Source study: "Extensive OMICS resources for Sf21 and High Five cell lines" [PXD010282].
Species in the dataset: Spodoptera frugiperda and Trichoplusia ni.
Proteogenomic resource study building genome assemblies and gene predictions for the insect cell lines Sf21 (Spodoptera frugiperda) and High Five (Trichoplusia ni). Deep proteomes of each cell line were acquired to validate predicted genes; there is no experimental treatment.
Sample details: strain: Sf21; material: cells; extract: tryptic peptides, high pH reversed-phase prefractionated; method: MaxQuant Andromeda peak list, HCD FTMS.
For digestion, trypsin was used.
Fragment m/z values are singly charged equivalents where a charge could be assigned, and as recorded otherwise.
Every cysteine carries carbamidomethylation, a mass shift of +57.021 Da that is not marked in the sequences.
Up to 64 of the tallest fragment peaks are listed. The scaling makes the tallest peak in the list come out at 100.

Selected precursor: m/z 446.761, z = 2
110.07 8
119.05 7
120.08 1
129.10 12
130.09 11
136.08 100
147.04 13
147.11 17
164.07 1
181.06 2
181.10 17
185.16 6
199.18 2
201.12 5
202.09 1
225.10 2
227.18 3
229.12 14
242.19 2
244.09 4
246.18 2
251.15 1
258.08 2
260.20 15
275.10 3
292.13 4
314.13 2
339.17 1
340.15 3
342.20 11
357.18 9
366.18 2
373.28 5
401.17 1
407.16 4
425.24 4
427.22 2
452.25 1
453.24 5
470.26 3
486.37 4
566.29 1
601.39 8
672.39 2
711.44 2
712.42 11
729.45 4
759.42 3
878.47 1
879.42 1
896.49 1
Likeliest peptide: YQDLLLK, probability 0.99
Mods: none
Chemical formula: C42H69N9O12
Explained intensity: 73%
Backbone bonds with an ion: 6 of 6
Residues whose order the peaks leave open: none
Fragment matches:
ion	m/z
y1-18	129.10
y1-17	130.09
imm. Y	136.08
y1	147.11
LL-28 internal	199.18
DL-28 internal	201.12
LL internal	227.18
DL internal	229.12
y2-18	242.19
QD internal	244.09
y2	260.20
b2-17	275.10
b2	292.13
DLL internal	342.20
QDL internal	357.18
y3	373.28
b3	407.16
QDLL internal	470.26
y4	486.37
y5	601.39
y6-18	711.44
y6-17	712.42
y6	729.45